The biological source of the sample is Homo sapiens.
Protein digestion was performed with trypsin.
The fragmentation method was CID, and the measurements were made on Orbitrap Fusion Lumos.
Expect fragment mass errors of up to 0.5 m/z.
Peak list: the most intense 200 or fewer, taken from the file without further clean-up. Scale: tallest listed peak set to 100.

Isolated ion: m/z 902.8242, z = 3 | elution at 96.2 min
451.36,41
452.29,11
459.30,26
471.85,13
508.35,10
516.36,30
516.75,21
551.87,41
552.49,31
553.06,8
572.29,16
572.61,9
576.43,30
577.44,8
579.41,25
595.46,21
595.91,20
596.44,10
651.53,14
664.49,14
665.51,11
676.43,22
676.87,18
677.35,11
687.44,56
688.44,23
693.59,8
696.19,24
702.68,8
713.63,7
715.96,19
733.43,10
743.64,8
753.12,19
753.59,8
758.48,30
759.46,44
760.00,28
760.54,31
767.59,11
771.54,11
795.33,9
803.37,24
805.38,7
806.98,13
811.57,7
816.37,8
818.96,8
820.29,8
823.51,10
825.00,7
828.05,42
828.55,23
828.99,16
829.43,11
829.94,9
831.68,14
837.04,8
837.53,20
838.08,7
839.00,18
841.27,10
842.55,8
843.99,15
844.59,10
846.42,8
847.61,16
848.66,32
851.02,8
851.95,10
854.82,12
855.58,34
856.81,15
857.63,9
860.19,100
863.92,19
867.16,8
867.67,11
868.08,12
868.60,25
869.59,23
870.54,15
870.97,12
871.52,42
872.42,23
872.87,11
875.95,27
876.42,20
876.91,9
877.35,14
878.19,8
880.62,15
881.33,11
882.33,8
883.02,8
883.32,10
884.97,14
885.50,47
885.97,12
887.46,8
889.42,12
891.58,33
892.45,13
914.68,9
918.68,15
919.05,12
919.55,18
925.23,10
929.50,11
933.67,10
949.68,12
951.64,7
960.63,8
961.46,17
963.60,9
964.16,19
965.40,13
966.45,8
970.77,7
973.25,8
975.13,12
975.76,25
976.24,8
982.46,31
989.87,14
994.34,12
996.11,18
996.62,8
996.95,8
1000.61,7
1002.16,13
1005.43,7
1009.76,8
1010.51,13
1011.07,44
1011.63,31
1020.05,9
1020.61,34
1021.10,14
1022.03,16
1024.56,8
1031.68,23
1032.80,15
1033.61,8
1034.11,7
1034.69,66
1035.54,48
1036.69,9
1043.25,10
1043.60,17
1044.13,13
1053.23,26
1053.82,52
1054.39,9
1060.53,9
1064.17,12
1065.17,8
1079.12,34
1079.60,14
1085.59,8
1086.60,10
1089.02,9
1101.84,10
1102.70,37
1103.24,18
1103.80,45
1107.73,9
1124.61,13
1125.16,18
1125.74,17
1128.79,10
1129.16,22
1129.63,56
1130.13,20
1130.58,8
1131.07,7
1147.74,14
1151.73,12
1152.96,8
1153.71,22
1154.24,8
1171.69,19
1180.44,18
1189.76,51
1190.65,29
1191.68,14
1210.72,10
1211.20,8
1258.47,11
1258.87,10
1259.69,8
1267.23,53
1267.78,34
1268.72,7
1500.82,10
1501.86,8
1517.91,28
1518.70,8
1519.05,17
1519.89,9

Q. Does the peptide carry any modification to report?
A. Yep: a TMTpro tag on the N-terminus.

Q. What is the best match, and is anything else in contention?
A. [TMTpro]-LSAPSSLAASPDGTLYIADLGNIR
Match confidence: very strong, 99%
Alternatives: none in contention

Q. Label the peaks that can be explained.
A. 1034.69 (y9), 687.44 (y6), 1189.76 (b10), 1035.54 (y9 13C), 759.46 (y14²⁺), 828.05 (b15-H2O²⁺), 871.52 (y8), 1102.70 (b9), 576.43 (b3), 758.48 (y7), 1190.65 (b10 13C), 1517.91 (y14), 459.30 (y4), 872.42 (y8 13C), 688.44 (y6 13C), 1031.68 (b8), 1171.69 (b10-H2O), 847.61 (b6), 1032.80 (b8 13C), 918.68 (b16²⁺), 1147.74 (y10), 975.13 (b17²⁺), 1101.84 (y22²⁺), 837.04 (b15²⁺), 577.44 (b3 13C), 960.63 (b7)

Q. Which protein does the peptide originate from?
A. Teneurin-3 (TENM3, Q9P273), residues 1471 to 1494.

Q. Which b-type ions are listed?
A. b3, b6, b7, b8, b9, b10, b15, b16 and b17.

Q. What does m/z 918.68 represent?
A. You are looking at b16²⁺ at m/z 918.68, which corresponds to the first 16 residues (LSAPSSLAASPDGTLY), charge 2+.